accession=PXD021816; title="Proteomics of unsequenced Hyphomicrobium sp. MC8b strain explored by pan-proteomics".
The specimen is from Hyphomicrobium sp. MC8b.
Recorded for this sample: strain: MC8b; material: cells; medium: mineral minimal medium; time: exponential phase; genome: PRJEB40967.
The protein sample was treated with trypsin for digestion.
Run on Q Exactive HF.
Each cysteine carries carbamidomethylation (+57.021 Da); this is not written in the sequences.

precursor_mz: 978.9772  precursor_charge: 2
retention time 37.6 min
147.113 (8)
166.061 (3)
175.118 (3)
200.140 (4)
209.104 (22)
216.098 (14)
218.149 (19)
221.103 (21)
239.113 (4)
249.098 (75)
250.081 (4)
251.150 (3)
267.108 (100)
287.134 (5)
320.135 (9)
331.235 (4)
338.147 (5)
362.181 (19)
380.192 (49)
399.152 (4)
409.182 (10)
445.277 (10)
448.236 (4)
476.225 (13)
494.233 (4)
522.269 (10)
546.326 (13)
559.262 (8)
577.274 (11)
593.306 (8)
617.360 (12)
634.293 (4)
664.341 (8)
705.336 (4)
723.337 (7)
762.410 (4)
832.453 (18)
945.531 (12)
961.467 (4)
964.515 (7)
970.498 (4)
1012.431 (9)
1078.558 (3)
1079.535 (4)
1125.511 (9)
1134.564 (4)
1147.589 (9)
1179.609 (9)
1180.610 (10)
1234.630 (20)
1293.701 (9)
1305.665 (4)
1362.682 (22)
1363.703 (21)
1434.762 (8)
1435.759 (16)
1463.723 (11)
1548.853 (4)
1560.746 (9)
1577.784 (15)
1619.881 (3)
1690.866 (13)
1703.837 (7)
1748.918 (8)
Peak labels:
y1 +K: 147.113
y2 +A: 218.149
y3 +I: 331.235
y4 +N: 445.277
y5 +T: 546.326
y6 +A: 617.360
y8 +SQ: 832.453
y9 +I: 945.531
y11 +SD: 1147.589
y12 +S: 1234.630
y13 +A: 1305.665
y14 +G: 1362.682
y15 +T: 1463.723
y16 +N: 1577.784
y17 +L: 1690.866
b2 +EH: 267.108
b3 +L: 380.192
b4 +N: 494.233
b7 +TGA: 723.337
b10 +SSD: 1012.431
b11 +I: 1125.511
y2-H2O: 200.140
y10-NH3++: 522.269
y16-NH3: 1560.746
b2-H2O: 249.098
b3-H2O: 362.181
b4-H2O: 476.225
b5-H2O: 577.274
b6-H2O: 634.293
b7-H2O: 705.336
a2: 239.113
NT internal: 216.098
HL internal: 251.150
SQA internal: 287.134
Peptide: EHLNTGASSDISQATNIAK
Probability: 90%
Lower-ranked matches: -
Modifications: none; Calculated mass: 1955.9548 Da; Precursor error: -7.7 ppm; Explained intensity: 70%; Bond coverage: 15 of 18; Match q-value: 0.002; Residues whose order the peaks leave open: E1-H2, S9-D10, S12-Q13